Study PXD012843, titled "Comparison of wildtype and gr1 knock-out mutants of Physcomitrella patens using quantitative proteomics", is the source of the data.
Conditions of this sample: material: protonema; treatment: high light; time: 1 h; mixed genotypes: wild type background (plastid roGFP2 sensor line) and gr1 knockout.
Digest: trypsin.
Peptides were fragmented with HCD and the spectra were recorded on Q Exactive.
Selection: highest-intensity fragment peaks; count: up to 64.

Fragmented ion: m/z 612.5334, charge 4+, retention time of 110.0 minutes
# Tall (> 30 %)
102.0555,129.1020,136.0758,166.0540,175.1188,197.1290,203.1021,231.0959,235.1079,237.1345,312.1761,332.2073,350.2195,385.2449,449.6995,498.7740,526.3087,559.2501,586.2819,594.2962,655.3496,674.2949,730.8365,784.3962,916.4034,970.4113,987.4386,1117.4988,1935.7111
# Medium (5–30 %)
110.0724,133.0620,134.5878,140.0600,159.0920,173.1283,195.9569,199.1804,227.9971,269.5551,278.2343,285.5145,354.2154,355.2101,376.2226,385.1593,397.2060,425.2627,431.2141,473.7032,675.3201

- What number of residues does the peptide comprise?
  Number of residues: 22.

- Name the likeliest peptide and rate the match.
  KGDIGDENSALTESDMEETLHR, 0.99

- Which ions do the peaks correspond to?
  immonium E	102.06
immonium H	110.07
y1	175.12
internal-TE-CO	203.10
internal-TE	231.10
y2	312.18
b4-NH3	397.21
y3	425.26
internal-LTES	431.21
b9-H2O^2+	449.70
y4	526.31
y9^2+	559.25
b6	586.28
y5	655.35
y11^2+	674.29
y12^2+	730.84
y6	784.40
b9	916.40
b10-NH3	970.41
b10	987.44
y9	1117.50

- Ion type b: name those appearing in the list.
  b6, b9 and b10.

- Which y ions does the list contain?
  y1, y2, y3, y4, y5, y6, y9, y11 and y12.

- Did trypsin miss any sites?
  After K1; 1 in total.